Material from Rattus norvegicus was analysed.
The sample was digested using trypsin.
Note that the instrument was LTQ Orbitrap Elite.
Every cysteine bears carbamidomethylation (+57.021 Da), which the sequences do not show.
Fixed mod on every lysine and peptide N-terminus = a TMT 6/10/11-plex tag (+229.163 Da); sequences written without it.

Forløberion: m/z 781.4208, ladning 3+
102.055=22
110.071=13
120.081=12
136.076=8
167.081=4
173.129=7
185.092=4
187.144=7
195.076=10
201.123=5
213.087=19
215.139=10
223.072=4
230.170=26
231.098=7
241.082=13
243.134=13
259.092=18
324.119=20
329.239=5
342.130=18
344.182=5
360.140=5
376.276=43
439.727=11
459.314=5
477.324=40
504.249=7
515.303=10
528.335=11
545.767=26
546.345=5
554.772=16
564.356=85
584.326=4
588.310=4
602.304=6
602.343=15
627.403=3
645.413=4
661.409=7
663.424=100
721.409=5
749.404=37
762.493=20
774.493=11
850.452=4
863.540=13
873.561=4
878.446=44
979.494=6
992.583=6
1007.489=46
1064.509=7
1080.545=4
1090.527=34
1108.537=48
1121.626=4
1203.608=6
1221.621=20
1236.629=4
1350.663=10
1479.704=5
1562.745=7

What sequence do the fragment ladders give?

Charge 3+ and m/z 781.4208 put the neutral mass of the precursor at 2341.241 Da.

Start at 19.018 (water plus a proton) and follow the y series from the C-terminus:
y1 376.276: +357.258 = K(+229.16)
y2 477.324: +101.048 = T
y3 564.356: +87.032 = S
y4 663.424: +99.068 = V
y5 762.493: +99.069 = V
y6 863.540: +101.047 = T
y7 992.583: +129.043 = E
y8 1121.626: +129.043 = E
Final y -> MH+: 1220.62 = a stretch that the mass alone does not identify

From the N-terminus, the b series, with one proton (1.007) as its origin:
b1 329.239: +328.232 = V with the terminal +229.16
b ion 515.303: +186.064 = possibly W, or A + D, or E + G (order not shown)
b ion 749.404: +234.101 = possibly A + Y, or F + S, or H + P (order not shown)
b ion 878.446: +129.042 = E
b ion 1007.489: +129.043 = E
b ion 1108.537: +101.048 = T
b ion 1221.621: +113.084 = L/I
b ion 1350.663: +129.042 = E
b ion 1479.704: +129.041 = E

From these steps alone: V[186.064 Da][234.101 Da]EETLEETVVSTK. Leu and Ile weigh the same, so both are written L.

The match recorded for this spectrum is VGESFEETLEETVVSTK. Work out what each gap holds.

186.064 = GE (calculated 186.064)
234.101 = SF (calculated 234.100)
Calculated mass 2341.231 Da; observed 2341.241 Da.

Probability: 0.99
Fragment matches: 102.055 (immonium E), 120.081 (immonium F), 173.129 (internal TV-CO), 187.144 (internal TL-CO), 201.123 (internal TV), 213.087 (internal ET-H2O), 215.139 (internal TL), 230.170 (cleaved tag), 231.098 (internal ET), 241.082 (internal EE-H2O), 243.134 (internal LE), 259.092 (internal EE), 329.239 (b1+), 342.130 (internal EET-H2O), 344.182 (internal ETL), 360.140 (internal EET), 376.276 (y1+), 459.314 (y2-H2O+), 477.324 (y2+), 515.303 (b3+), 546.345 (y3-H2O+), 564.356 (y3+), 584.326 (b4-H2O+), 645.413 (y4-H2O+), 663.424 (y4+), 721.409 (a5+), 749.404 (b5+), 762.493 (y5+), 850.452 (a6+), 863.540 (y6+), 878.446 (b6+), 979.494 (a7+), 992.583 (y7+), 1007.489 (b7+), 1080.545 (a8+), 1090.527 (b8-H2O+), 1108.537 (b8+), 1121.626 (y8+), 1203.608 (b9-H2O+), 1221.621 (b9+), 1350.663 (b10+), 1479.704 (b11+), 1562.745 (b12-H2O+)